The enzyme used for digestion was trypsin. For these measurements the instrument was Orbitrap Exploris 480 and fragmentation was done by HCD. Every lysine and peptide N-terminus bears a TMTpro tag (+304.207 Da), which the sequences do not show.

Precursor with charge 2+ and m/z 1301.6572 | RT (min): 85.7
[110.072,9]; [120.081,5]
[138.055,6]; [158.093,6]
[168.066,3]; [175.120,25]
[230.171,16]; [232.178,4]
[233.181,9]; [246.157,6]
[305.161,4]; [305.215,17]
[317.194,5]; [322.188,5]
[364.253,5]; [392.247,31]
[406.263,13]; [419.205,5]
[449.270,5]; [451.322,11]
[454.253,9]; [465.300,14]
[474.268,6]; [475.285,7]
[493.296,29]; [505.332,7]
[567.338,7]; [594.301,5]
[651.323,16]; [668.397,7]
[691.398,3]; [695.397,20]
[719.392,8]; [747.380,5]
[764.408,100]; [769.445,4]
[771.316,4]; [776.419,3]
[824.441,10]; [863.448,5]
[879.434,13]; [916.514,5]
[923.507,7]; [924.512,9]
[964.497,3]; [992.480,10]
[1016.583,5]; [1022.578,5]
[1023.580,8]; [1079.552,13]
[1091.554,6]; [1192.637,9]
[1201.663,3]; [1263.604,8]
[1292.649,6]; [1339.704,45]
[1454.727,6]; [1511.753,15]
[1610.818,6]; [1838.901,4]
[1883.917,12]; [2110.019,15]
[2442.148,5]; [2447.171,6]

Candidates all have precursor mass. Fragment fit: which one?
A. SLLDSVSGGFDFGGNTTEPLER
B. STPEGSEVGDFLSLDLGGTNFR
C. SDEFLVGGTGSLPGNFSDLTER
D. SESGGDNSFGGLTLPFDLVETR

Best fit: B
Ion matches (b and y): 3 for A, 22 for B, 2 for C and 2 for D.

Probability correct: 0.99
Identified fragments: 175.120 y1 | 322.188 y2 | 594.301 y5 | 651.323 y6 | 764.408 y7 | 879.434 y8 | 1079.552 y10 | 1192.637 y11 | 1339.704 y12 | 1454.727 y13 | 1511.753 y14 | 1883.917 y18 | 2110.019 y20 | 392.247 b1 | 493.296 b2 | 719.392 b4 | 776.419 b5 | 863.448 b6 | 992.480 b7 | 1091.554 b8 | 1263.604 b10 | 1838.901 b15 | 158.093 y1-NH3 | 305.161 y2-NH3 | 419.205 y3-NH3 | 747.380 y7-NH3 | 475.285 b2-H2O | 364.253 a1 | 465.300 a2 | 691.398 a4 | 964.497 a7 | 1292.649 prec-H2O 2+ | 120.081 imm. F | 305.215 intact tag